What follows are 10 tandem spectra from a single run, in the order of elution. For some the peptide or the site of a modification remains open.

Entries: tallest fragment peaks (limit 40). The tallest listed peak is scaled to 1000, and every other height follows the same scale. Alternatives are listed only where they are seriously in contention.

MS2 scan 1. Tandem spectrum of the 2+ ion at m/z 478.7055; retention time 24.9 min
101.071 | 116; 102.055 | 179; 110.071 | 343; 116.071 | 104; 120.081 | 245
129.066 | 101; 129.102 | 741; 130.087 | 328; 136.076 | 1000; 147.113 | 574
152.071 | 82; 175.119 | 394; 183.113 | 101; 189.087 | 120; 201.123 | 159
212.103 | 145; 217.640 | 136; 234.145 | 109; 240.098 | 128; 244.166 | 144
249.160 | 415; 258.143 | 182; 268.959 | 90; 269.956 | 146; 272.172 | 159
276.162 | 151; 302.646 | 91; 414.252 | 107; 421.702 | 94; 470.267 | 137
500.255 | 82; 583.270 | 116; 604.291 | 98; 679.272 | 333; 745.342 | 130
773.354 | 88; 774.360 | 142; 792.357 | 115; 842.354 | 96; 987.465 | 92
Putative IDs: {"EGDADSFSK with an M+1 precursor": "75%"}
Assigned peaks:
m/z 147.11: y1
m/z 234.15: y2
m/z 583.27: y5
m/z 129.10: y1-H2O
m/z 130.09: y1-NH3
m/z 102.06: a1
m/z 120.08: immonium F

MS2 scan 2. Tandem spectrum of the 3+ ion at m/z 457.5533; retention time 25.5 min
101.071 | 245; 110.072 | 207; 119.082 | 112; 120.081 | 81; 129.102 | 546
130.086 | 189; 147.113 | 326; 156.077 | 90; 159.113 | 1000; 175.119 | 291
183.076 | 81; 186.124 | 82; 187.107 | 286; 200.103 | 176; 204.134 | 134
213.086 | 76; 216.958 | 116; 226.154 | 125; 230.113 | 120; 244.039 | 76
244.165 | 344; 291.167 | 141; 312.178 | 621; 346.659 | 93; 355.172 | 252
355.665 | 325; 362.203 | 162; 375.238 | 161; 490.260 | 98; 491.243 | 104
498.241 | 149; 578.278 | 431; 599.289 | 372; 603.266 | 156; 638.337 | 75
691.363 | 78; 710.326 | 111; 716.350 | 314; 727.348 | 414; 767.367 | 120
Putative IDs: {"TQEHFTHN[+0.9840]TVR": "50%"}
Assigned peaks:
m/z 175.12: y1
m/z 375.24: y3
m/z 490.26: y4
m/z 230.11: b2
m/z 498.24: y8-NH3²⁺
m/z 213.09: b2-NH3
m/z 101.07: immonium Q
m/z 110.07: immonium H
m/z 120.08: immonium F

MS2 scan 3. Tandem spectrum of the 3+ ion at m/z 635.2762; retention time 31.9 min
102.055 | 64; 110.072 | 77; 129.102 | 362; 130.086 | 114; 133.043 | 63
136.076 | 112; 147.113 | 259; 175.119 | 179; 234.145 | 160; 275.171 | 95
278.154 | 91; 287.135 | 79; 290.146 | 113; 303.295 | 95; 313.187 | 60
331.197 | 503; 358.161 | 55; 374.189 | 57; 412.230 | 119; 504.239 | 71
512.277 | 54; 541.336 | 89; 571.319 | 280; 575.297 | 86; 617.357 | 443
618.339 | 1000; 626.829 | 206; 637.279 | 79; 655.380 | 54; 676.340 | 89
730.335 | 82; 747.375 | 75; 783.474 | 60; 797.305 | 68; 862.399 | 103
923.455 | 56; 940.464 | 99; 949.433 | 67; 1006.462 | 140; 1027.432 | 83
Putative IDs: {"KTDYEC[+57.0215]TGSN[+0.9840]ATYHGAK": "99%"}
Precursor mass error: +0.7 ppm
Bonds covered: 11 of 16
Residues whose order the peaks leave open: K1-E5, G15-A16
Assigned peaks:
m/z 147.11: y1
m/z 275.17: y3
m/z 412.23: y4
m/z 575.30: y5
m/z 676.34: y6
m/z 747.38: y7
m/z 374.19: y7²⁺
m/z 862.40: y8
m/z 949.43: y9
m/z 1006.46: y10
m/z 637.28: b5
m/z 797.31: b6
m/z 129.10: y1-H2O
m/z 130.09: y1-NH3
m/z 102.06: immonium E
m/z 110.07: immonium H
m/z 133.04: immonium C(cam)
m/z 136.08: immonium Y

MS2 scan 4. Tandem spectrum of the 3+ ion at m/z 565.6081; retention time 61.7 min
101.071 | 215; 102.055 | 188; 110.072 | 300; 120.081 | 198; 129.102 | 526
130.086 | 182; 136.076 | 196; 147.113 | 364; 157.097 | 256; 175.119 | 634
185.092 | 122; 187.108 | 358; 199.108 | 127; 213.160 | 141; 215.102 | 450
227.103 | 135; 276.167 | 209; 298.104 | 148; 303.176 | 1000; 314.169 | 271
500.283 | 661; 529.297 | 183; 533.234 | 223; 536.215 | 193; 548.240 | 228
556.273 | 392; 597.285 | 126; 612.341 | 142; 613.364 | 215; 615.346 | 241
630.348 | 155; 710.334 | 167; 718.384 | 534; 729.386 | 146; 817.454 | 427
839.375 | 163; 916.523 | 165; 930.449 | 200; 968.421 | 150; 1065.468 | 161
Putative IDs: {"KADTLTPEEC[+57.0215]QQFK": "90%"}
Precursor mass error: +2.6 ppm
Bonds covered: 6 of 13
Cleavage: one end was not made by the enzyme
Residues whose order the peaks leave open: K1-L5, C10-F13
Assigned peaks:
m/z 147.11: y1
m/z 710.33: y5
m/z 839.38: y6
m/z 968.42: y7
m/z 1065.47: y8
m/z 533.23: y8²⁺
m/z 529.30: b5
m/z 630.35: b6
m/z 129.10: y1-H2O
m/z 130.09: y1-NH3
m/z 612.34: b6-H2O
m/z 101.07: immonium Q
m/z 102.06: immonium E
m/z 120.08: immonium F

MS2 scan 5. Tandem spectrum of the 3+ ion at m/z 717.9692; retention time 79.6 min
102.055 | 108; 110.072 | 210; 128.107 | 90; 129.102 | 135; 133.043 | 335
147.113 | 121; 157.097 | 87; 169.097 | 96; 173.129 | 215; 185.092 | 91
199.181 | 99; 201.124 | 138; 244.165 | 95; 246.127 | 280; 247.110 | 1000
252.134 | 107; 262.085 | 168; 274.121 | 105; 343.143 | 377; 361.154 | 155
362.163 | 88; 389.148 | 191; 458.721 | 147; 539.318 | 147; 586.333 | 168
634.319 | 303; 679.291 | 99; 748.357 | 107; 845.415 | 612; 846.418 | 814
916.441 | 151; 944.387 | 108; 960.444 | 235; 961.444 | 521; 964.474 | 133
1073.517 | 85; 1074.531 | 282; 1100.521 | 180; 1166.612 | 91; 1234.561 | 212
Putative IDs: {"EEMGHLMQAEDTSHHTAPM": "60%"}
Assigned peaks:
m/z 247.11: y2
m/z 679.29: b6-H2O
m/z 944.39: b17-H2O²⁺
m/z 102.06: a1
m/z 110.07: immonium H

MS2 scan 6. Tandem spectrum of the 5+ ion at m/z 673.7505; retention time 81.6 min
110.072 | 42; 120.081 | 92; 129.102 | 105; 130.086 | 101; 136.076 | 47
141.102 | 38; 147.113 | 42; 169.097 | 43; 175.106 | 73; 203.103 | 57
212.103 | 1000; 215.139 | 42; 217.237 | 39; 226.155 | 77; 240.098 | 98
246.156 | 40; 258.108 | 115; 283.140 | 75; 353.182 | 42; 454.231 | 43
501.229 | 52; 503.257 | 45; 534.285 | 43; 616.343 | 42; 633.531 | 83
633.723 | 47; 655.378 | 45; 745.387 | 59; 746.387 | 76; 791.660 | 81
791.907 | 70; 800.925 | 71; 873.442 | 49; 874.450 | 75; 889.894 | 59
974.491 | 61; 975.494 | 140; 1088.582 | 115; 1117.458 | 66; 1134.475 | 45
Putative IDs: {"TTPAEN[+0.9840]GVNHTTTLTPKPPSQALHSQPAPGSVK": "45%", "TTPAENGVN[+0.9840]HTTTLTPKPPSQALHSQPAPGSVK": "10%"}
Assigned peaks (first sequence):
m/z 147.11: y1
m/z 655.38: y7
m/z 800.93: y16²⁺
m/z 534.29: y16³⁺
m/z 203.10: b2
m/z 129.10: y1-H2O
m/z 130.09: y1-NH3
m/z 353.18: b4-H2O
m/z 175.11: a2
m/z 110.07: immonium H

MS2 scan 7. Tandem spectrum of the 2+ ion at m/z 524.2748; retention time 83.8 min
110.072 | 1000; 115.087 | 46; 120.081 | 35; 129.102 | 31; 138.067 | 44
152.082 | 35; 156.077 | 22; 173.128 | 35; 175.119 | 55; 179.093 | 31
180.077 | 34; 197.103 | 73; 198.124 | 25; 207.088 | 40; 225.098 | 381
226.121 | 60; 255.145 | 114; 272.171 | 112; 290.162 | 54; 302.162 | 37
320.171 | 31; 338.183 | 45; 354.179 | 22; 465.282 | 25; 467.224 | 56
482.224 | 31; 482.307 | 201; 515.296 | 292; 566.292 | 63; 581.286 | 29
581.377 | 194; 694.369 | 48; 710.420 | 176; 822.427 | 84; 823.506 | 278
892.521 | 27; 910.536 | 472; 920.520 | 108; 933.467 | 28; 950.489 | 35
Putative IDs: {"PQQLVC[+57.0215]FR": "90%"}
Precursor mass error: +1.8 ppm
Bonds covered: 6 of 7
Residues whose order the peaks leave open: C6-F7
Assigned peaks:
m/z 175.12: y1
m/z 482.22: y3
m/z 581.29: y4
m/z 694.37: y5
m/z 822.43: y6
m/z 950.49: y7
m/z 226.12: b2
m/z 354.18: b3
m/z 933.47: y7-NH3
m/z 198.12: a2
m/z 120.08: immonium F

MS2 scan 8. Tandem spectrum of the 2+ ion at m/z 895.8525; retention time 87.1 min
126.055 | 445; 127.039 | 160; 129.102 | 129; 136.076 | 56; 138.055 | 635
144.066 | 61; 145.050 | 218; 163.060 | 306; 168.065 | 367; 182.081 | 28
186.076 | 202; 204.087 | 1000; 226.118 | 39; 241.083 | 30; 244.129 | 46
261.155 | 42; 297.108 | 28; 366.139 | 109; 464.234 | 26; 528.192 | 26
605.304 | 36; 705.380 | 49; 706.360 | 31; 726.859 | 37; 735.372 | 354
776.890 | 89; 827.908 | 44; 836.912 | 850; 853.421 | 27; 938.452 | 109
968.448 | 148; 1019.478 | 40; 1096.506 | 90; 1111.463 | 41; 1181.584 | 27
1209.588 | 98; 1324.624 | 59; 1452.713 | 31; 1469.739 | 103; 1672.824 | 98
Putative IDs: {"EEEYEPEKMEAEDY": "50%"}
Assigned peaks:
m/z 182.08: y1
m/z 297.11: y2
m/z 1111.46: y9
m/z 241.08: b2-H2O
m/z 136.08: immonium Y

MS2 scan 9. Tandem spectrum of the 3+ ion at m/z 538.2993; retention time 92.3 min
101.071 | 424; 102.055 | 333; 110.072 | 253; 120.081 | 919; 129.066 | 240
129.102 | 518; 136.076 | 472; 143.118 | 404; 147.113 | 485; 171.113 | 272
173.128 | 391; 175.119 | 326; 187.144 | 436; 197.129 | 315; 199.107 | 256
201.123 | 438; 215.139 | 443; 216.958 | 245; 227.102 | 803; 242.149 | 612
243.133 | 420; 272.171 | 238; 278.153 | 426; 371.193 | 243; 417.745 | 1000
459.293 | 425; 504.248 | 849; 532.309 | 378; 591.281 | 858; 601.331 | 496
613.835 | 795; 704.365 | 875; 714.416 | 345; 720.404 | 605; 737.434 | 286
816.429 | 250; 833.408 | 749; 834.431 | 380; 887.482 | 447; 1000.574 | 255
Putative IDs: {"LSSVPEIAEVEPSKK": "90%"}
Precursor mass error: +2.6 ppm
Bonds covered: 6 of 14
Cleavage: one end was not made by the enzyme
Residues whose order the peaks leave open: L1-S2, S3-V4, P5-E6, A8-E11, P12-K14
Assigned peaks:
m/z 147.11: y1
m/z 459.29: y4
m/z 887.48: y8
m/z 1000.57: y9
m/z 613.84: y11²⁺
m/z 201.12: b2
m/z 129.10: y1-H2O
m/z 173.13: a2
m/z 102.06: immonium E

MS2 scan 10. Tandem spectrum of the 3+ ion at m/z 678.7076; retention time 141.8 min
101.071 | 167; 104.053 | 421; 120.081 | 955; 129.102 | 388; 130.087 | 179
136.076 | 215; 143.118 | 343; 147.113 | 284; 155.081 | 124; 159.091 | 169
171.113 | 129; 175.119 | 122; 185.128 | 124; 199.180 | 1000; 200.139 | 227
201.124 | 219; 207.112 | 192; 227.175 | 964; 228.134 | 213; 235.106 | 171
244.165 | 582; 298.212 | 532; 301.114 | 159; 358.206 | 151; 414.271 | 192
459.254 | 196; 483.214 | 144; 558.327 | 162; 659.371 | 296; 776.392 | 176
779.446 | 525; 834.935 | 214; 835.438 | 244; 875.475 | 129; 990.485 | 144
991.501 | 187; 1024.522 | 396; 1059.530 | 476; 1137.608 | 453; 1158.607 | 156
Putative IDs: {"ILAVN[+0.9840]GQSIINMPHADIVK": "85%"}
Precursor mass error: +1.5 ppm
Bonds covered: 6 of 18
Residues whose order the peaks leave open: V4-I9, N11-M12, P13-V18
Assigned peaks:
m/z 147.11: y1
m/z 779.45: y7
m/z 1024.52: y9
m/z 1137.61: y10
m/z 227.18: b2
m/z 298.21: b3
m/z 129.10: y1-H2O
m/z 130.09: y1-NH3
m/z 199.18: a2
m/z 301.11: internal-N[+0.9840]GQ
m/z 101.07: immonium Q
m/z 104.05: immonium M

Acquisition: organism=Homo sapiens. Conditions of this sample: material: brain tissue; clinical group: idiopathic Parkinson's disease. Proteins were digested with trypsin. How were the spectra acquired? On Q Exactive HF, using HCD.